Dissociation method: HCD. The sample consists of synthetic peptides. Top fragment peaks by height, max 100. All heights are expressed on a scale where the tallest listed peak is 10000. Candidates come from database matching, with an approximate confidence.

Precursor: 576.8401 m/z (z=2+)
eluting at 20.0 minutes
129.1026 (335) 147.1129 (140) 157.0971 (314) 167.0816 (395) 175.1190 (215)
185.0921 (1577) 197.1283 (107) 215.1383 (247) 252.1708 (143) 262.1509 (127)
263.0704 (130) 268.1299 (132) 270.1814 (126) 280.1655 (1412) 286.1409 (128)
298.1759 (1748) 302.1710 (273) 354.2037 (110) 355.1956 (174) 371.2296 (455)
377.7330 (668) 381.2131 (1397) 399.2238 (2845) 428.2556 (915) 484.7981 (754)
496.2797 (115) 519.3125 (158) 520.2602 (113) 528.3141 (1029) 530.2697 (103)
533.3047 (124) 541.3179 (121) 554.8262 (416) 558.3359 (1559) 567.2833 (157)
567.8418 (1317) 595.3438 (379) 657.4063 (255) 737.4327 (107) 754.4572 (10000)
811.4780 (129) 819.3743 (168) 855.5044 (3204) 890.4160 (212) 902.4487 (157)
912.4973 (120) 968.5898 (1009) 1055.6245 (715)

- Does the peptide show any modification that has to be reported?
  Negative.

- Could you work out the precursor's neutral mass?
  In daltons, 1151.666, from (m/z − 1.00728) × 2.

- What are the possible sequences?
    PSITPVPAKSR (prob. 99%)

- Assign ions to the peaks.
  157.0971  a2
167.0816  b2-H2O
175.1190  y1
185.0921  b2
197.1283  internal PV
215.1383  internal IT
262.1509  y2
270.1814  a3
280.1655  b3-H2O
298.1759  b3
302.1710  internal SIT
371.2296  a4
377.7330  y7²⁺
381.2131  b4-H2O
399.2238  b4
428.2556  y8²⁺
484.7981  y9²⁺
496.2797  b5
519.3125  y10-H2O²⁺
528.3141  y10²⁺
558.3359  y5
595.3438  b6
657.4063  y6
737.4327  y7-NH3
754.4572  y7
855.5044  y8
968.5898  y9
1055.6245  y10

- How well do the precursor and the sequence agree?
  The calculated value is m/z 576.8404, and the resulting error is -0.5 ppm.

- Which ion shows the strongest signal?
  The peak at m/z 754.4572 comes from y7, that is, the last 7 residues (PVPAKSR), charge 1+.

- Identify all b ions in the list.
  b2, b3, b4, b5 and b6.

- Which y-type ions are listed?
  y1, y2, y5, y6, y7, y8, y9 and y10.